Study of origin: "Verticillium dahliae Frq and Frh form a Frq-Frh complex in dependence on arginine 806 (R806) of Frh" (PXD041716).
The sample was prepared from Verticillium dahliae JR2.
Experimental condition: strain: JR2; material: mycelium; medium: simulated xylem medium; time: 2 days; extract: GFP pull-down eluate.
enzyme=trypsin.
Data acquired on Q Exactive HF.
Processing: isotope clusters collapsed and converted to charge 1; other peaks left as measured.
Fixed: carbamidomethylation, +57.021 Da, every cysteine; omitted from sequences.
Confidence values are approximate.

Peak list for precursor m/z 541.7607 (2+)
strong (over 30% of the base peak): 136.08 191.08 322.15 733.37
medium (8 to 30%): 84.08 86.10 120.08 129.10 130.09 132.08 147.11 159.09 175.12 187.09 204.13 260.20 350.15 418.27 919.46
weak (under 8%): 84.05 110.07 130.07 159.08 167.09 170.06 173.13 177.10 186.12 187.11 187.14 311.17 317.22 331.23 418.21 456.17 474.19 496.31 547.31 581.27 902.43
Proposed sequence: YWGEESALK
Conf.: confident
Mods: none | Molecular formula: C50H71N11O16 | Monoisotopic mass: 1081.5080 Da | Mass error: -1.1 ppm | Intensity explained: 66% | Cleavages seen: 7 of 8 | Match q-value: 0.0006 | Order not fixed by the main ion series: G3-E4
Identified fragments: 147.11 y1, 260.20 y2, 331.23 y3, 418.27 y4, 547.31 y5, 733.37 y7, 919.46 y8, 350.15 b2, 129.10 y1-H2O, 130.09 y1-NH3, 902.43 y8-NH3, 322.15 a2, 159.08 int SA, 84.05 immonium E-H2O, 84.08 immonium K-NH3, 86.10 immonium L/I, 136.08 immonium Y, 159.09 immonium W